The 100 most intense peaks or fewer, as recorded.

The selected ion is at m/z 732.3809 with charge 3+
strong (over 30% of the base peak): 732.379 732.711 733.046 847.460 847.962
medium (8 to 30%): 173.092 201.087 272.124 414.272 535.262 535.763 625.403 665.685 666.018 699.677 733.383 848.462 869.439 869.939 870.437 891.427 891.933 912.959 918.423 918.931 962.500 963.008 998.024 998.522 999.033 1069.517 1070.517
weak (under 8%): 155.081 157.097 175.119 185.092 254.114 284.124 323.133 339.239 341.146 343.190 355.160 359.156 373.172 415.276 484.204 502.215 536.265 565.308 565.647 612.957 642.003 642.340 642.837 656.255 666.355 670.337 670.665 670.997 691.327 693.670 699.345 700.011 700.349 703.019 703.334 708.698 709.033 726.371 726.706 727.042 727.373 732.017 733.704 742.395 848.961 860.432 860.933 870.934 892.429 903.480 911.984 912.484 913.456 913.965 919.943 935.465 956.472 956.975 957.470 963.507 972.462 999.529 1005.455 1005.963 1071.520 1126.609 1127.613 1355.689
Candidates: {"AEATEPLKSAKPGQEEDGPLK": "near certain"}
Modified residues: none | Precursor mass error: +4.2 ppm | Matched intensity: 73% | Organism: Homo sapiens | Order not fixed by the main ion series: P6-L7, S9-K11, G13-D17, G18-K21
Fragment ions:
- 732.38: prec^3
- 732.71: prec^3 13C
- 733.05: prec^3 13C2
- 847.46: y16^2
- 847.96: y16^2 13C
- 1069.52: y10
- 733.38: prec^3 13C3
- 535.26: y10^2
- 201.09: b2
- 998.52: y19^2 13C
- 414.27: y4
- 998.02: y19^2
- 1070.52: y10 13C
- 665.69: y19^3
- 535.76: y10^2 13C
- 272.12: b3
- 666.02: y19^3 13C
- 173.09: a2
- 848.46: y16^2 13C2
- 962.50: y18^2
- 891.93: b17^2 13C
- 891.43: b17^2
- 625.40: internal PLKSAK
- 963.01: y18^2 13C
- 1126.61: b11
- 726.37: prec-H2O^3
- 642.34: y18^3 13C
- 708.70: y20^3
- 484.20: b5-H2O
- 355.16: b4-H2O
- 726.71: prec-H2O^3 13C
- 912.48: y17^2 13C
- 709.03: y20^3 13C
- 892.43: b17^2 13C2
- 254.11: b3-H2O
- 666.36: y19^3 13C2
- 727.04: prec-H2O^3 13C2
- 415.28: y4 13C
- 642.00: y18^3
- 155.08: internal PG
- 339.24: y3-H2O
- 848.96: y16^2 13C3
- 963.51: y18^2 13C2
- 911.98: y17^2
- 1127.61: b11 13C
- 373.17: b4
- 972.46: y9
- 1071.52: y10 13C2
- 742.40: y14^2
- 536.27: y10^2 13C2
- 1355.69: y13
- 656.26: internal PGQEED
- 502.22: b5
- 727.37: prec-H2O^3 13C3

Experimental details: Sample species: Homo sapiens. Sample details: strain: HEK293T; material: cells. Enzyme used for proteolysis: trypsin. Ion dissociation was performed by HCD.